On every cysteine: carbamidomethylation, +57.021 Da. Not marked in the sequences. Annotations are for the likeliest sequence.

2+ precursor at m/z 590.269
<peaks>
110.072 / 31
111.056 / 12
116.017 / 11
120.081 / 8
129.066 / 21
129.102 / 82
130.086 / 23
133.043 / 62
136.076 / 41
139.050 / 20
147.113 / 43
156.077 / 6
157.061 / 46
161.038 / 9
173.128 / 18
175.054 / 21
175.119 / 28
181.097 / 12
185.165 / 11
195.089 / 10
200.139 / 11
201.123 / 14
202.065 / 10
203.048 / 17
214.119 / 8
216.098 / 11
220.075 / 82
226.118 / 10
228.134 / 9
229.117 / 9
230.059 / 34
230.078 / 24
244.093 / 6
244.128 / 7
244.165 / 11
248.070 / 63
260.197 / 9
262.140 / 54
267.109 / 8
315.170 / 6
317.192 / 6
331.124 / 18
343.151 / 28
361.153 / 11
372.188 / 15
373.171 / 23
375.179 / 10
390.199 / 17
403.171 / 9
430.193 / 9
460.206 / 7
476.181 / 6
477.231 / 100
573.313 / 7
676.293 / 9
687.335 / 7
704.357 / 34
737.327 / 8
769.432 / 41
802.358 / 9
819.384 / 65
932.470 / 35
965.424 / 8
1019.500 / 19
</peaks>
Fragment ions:
  477.231 y4
  129.102 y1-H2O
  220.075 a2
  819.384 y7
  248.070 b2
  133.043 a1
  262.140 y2
  147.113 y1
  932.470 y8
  704.357 y6
  230.059 b2-H2O
  230.078 internal DN
  130.086 y1-NH3
  373.171 y3-NH3
  1019.500 y9
  331.124 internal SQD
  173.128 internal SI-CO
  390.199 y3
  372.188 y3-H2O
  201.123 internal SI
  361.153 b3
  216.098 internal SQ
  200.139 internal NI-CO
  228.134 internal NI
  229.117 internal ID
  430.193 internal SIDN
  802.358 y7-NH3
  687.335 y6-NH3
  244.128 y2-H2O
  460.206 y4-NH3
  476.181 b4
  244.093 internal QD
Likeliest peptide: CSIDNISQDK
Reliability: 0.99
Intensity explained: 65%
Bond coverage: 8 of 9
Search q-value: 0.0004
Observed mass: 1178.523 Da

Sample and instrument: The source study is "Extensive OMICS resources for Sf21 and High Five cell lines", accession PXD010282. Organisms in this study: Spodoptera frugiperda and Trichoplusia ni. The sample: strain: Sf21; material: cells; extract: tryptic peptides, high pH reversed-phase prefractionated; method: MaxQuant Andromeda peak list, HCD FTMS. The sample was digested using trypsin. Multiply charged fragments may be listed at their singly charged m/z, since the data were charge-deconvoluted.